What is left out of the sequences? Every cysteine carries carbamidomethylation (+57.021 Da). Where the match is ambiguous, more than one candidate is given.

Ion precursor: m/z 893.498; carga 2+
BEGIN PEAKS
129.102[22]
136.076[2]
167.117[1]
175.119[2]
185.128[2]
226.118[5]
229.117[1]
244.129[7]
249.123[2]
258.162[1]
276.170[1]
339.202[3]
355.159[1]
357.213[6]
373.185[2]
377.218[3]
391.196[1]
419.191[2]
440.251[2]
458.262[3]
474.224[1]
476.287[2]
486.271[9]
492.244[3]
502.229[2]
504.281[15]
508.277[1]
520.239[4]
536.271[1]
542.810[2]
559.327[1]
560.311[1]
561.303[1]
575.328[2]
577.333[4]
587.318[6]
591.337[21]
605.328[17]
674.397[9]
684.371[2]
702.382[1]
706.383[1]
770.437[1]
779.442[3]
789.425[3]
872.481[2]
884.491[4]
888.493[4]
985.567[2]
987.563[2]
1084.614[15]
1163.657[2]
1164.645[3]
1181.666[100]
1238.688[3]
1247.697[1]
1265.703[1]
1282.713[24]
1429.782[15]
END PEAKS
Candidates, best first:
1) IDKFTPPVVN(+0.98)VTWLR (prob. 0.99)
Mods: deamidation on N10 | Explained intensity: 83% | Taxon: Homo sapiens | Neutral mass: 1784.981 Da | Residues the ladder does not order: I1-D2, T12-L14
Peak annotations: 175.119 -> y1 | 229.117 -> b2 | 244.129 -> internal DK | 249.123 -> internal FT | 276.170 -> internal KF | 339.202 -> b3-H2O | 357.213 -> b3 | 377.218 -> internal KFT | 391.196 -> internal DKF | 476.287 -> a4 | 486.271 -> b4-H2O | 492.244 -> internal DKFT | 502.229 -> internal N(+0.98)VTW | 504.281 -> b4 | 508.277 -> internal PPVVN(+0.98) | 542.810 -> y9++ | 575.328 -> y4 | 577.333 -> a5 | 587.318 -> b5-H2O | 591.337 -> y10++ | 605.328 -> b5 | 674.397 -> y5 | 684.371 -> b6-H2O | 702.382 -> b6 | 706.383 -> y12-H2O++ | 770.437 -> y13-H2O++ | 779.442 -> y13++ | 789.425 -> y6 | 884.491 -> precursor-H2O++ | 888.493 -> y7 | 987.563 -> y8 | 1084.614 -> y9 | 1163.657 -> y10-H2O | 1164.645 -> y10-NH3 | 1181.666 -> y10 | 1282.713 -> y11 | 1429.782 -> y12

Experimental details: Material from Homo sapiens was analysed. Conditions of this sample: material: lung tissue; clinical group: lung adenocarcinoma tumor; method: nanoLC-MS/MS, Q Exactive Plus, data-dependent, label-free. Fragmentation by HCD.